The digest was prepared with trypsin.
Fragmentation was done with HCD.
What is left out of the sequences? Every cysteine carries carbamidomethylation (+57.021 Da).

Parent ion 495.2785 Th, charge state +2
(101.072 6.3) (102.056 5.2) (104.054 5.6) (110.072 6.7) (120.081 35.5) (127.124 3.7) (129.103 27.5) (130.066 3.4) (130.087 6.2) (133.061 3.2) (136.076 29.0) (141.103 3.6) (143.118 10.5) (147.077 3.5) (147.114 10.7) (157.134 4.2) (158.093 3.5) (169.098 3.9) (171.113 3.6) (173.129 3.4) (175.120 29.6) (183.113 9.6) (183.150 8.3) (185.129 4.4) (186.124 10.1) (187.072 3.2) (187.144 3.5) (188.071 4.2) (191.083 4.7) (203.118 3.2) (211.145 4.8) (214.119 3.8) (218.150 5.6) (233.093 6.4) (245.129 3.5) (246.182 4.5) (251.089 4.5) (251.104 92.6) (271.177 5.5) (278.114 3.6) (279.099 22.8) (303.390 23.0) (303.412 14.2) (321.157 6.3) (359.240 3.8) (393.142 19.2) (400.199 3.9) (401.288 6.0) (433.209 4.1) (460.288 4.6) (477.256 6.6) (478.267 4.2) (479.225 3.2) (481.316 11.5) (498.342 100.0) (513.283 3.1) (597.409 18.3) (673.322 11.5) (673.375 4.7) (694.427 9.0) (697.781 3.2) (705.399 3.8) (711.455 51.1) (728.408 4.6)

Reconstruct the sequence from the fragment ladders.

The precursor at m/z 495.2785 with charge 2+ has a neutral mass of 988.542 Da.

From the C-terminus, the y series, with water plus one proton (19.018) as its origin:
y1 175.120: +156.102 = R
y3 401.288: +226.168 = tentatively L/I + L/I
y4 498.342: +97.054 = P
y5 597.409: +99.067 = V
y6 711.455: +114.046 = N
MH+ exceeds the last y ion by 278.09, corresponding to a gap that could be D + Y, or F + M, or M + M(+15.99)

Reading from the N-terminal end, the b series starts at a proton (1.007):
b2 279.099: +278.092 = a gap that could be D + Y, or F + M, or M + M(+15.99)
b3 393.142: +114.043 = N

Partial sequence: {278.092}NVP{226.168}R.

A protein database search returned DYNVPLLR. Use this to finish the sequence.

278.092 Da is DY, whose residues add up to 278.090.
226.168 Da is LL, whose residues add up to 226.168.
Whole peptide: calculated 988.534 Da, measured 988.542.

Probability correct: 0.99
Matched peaks: Imm-Y = 136.076; y1-NH3 = 158.093; y1 = 175.120; PL-CO internal = 183.150; NV-CO internal = 186.124; PL internal = 211.145; NV internal = 214.119; a2 = 251.104; y2-NH3 = 271.177; YN internal = 278.114; b2 = 279.099; b3 = 393.142; y3 = 401.288; y4-NH3 = 481.316; y4 = 498.342; y5 = 597.409; y6-NH3 = 694.427; y6 = 711.455